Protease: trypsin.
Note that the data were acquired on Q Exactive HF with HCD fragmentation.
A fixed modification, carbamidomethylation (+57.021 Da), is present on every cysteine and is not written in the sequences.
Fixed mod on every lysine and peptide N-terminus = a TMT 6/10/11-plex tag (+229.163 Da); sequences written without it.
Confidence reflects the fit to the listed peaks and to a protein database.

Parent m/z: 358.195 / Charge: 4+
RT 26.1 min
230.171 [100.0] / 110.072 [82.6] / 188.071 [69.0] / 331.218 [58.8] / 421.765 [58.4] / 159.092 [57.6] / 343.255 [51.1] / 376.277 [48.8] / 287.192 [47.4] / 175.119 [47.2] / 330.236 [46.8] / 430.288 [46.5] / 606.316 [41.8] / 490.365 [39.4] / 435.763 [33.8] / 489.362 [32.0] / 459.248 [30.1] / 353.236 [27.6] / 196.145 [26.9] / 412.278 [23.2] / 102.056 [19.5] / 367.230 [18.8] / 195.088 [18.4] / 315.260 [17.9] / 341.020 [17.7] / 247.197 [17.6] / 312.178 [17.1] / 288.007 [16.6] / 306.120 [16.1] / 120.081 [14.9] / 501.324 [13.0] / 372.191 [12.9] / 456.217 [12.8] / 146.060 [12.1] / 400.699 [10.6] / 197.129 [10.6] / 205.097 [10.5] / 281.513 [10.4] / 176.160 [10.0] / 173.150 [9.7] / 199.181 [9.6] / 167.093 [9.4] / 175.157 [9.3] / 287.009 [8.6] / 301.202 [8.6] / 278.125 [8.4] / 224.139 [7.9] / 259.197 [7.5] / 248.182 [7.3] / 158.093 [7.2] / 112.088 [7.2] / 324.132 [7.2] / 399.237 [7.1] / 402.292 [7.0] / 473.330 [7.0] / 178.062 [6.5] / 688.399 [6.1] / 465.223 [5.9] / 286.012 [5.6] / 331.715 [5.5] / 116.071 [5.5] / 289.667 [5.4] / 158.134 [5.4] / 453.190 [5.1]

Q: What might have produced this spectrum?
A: LSAEGHFFHR [99%]

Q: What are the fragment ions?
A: {"Imm-E": 102.06, "Imm-H": 110.07, "Imm-R-17": 112.09, "Imm-F": 120.08, "y1-17": 158.09, "y1": 175.12, "tag ion": 230.17, "int. EGH-18": 306.12, "y2": 312.18, "a1": 315.26, "int. EGH": 324.13, "b1": 343.26, "y5^2": 372.19, "y6^2": 400.70, "a2": 402.29, "b2-18": 412.28, "b2": 430.29, "y7-18^2": 456.22, "y3": 459.25, "y7^2": 465.22, "a3": 473.33, "b3": 501.32, "y4": 606.32}